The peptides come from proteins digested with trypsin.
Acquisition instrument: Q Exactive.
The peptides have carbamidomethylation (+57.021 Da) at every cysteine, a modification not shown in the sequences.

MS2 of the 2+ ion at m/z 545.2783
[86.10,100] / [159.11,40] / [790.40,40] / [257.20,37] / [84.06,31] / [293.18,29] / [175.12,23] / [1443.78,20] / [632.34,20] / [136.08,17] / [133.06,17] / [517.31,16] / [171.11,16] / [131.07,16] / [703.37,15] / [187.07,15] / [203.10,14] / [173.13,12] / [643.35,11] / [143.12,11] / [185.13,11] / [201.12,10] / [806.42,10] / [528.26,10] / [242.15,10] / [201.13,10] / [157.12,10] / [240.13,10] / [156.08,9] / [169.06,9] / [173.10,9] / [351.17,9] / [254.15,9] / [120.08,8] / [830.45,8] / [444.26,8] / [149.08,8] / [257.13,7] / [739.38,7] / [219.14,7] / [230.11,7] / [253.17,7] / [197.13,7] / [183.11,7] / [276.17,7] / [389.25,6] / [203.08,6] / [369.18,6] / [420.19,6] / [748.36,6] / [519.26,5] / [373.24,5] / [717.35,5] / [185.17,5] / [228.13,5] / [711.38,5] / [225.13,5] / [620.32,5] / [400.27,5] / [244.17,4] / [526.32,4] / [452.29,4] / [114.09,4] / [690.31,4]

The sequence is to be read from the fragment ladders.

Precursor record: m/z 545.2783 | charge 2+ | neutral mass 1088.542 Da.

y ions read from the C-terminal end; the starting point is water plus a proton (19.018):
y1 175.12: +156.10 = R
y2 276.17: +101.05 = T
y3 389.25: +113.08 = L/I
y4 517.31: +128.06 = Q
y5 632.34: +115.03 = D
y6 703.37: +71.03 = A
y7 790.40: +87.03 = S
Beyond the last y ion, up to the whole peptide (MH+): 299.15 = a mass that would fit L/I + W

These singly charged ions give only part of the sequence: {299.15}SADQLTR. I and L are not distinguished.

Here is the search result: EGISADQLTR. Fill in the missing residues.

The gap of 299.15 is EGI, calculated 299.148.
The peptide's calculated mass is 1088.546 Da.

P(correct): 0.99
Annotation: 175.12 -> y1; 276.17 -> y2; 389.25 -> y3; 517.31 -> y4; 632.34 -> y5; 703.37 -> y6; 790.40 -> y7; 187.07 -> b2; 169.06 -> b2-H2O; 369.18 -> b4-H2O; 86.10 -> imm. L/I